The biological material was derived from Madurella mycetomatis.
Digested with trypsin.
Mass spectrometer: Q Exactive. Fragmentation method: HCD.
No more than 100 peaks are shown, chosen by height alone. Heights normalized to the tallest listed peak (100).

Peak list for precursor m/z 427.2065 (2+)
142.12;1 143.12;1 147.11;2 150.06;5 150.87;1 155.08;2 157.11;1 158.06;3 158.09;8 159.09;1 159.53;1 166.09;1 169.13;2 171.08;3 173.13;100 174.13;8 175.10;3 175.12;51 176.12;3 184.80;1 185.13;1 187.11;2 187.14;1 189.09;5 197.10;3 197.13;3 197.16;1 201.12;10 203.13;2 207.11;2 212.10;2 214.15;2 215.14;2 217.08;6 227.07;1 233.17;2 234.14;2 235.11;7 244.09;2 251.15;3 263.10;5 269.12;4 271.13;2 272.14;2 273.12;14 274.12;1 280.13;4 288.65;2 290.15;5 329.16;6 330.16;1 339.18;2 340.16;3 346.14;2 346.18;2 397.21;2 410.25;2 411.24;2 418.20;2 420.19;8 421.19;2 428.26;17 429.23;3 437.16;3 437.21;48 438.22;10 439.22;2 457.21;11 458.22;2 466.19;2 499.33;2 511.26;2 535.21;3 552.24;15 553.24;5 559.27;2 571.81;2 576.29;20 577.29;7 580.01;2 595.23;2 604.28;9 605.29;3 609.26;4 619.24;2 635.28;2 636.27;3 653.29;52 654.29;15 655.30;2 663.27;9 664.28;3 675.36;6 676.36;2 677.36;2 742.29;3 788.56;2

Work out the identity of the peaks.
175.12 y1; 290.15 y2; 437.21 y3; 552.24 y4; 653.29 y5; 201.12 b2; 157.11 y1-H2O; 158.09 y1-NH3; 272.14 y2-H2O; 273.12 y2-NH3; 420.19 y3-NH3; 535.21 y4-NH3; 635.28 y5-H2O; 173.13 a2; 418.20 parent-H2O^2; 187.14 LT-CO internal; 189.09 TD-CO internal; 197.13 LT-H2O internal; 215.14 LT internal; 217.08 TD internal; 235.11 DF-CO internal; 263.10 DF internal; 174.13 a2 13C; 176.12 y1 13C; 274.12 y2-NH3 13C; 438.22 y3 13C; 439.22 y3 13C2; 553.24 y4 13C; 654.29 y5 13C

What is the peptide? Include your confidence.
SLTDFDR
How sure: firm, 99%
Other candidates: nothing close

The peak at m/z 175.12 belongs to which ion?
The peak at m/z 175.12 is the ion y1, which here means the last residue (R), charge 1+.

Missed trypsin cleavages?
It has none.

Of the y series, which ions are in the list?
y1, y2, y3, y4 and y5.

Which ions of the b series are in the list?
b2.